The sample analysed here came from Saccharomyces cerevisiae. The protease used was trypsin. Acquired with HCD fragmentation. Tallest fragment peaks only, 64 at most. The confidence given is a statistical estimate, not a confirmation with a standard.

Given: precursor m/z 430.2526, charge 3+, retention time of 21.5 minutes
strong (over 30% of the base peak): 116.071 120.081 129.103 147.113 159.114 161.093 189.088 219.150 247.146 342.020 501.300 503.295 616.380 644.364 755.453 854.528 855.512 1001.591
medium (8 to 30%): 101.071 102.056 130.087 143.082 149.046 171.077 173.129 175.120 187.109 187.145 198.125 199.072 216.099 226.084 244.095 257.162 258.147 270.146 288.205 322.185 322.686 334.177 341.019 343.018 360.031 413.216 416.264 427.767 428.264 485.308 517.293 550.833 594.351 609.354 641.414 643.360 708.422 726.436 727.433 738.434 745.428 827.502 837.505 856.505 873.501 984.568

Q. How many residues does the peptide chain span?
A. Its length is 11 residues.

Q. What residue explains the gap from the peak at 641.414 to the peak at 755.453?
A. The step is 114.039; asparagine (N) has residue mass 114.043 and matches it.

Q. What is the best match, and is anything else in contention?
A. TSVFVNRPLQK - 99%

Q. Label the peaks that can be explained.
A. 101.071 is Q immonium, 120.081 is F immonium, 129.103 is y1-18, 130.087 is y1-17, 147.113 is y1, 159.114 is int(SV-28), 161.093 is a2, 171.077 is b2-18, 187.109 is int(SV), 189.088 is b2, 219.150 is int(VF-28), 247.146 is int(VF), 257.162 is y2-18, 258.147 is y2-17, 270.146 is b3-18, 334.177 is int(SVF), 427.767 is y7^2, 485.308 is y4, 501.300 is y8^2, 517.293 is int(FVNR), 550.833 is y9^2, 594.351 is y10^2, 641.414 is y5, 738.434 is y6-17, 755.453 is y6, 837.505 is y7-17, 854.528 is y7, 984.568 is y8-17, 1001.591 is y8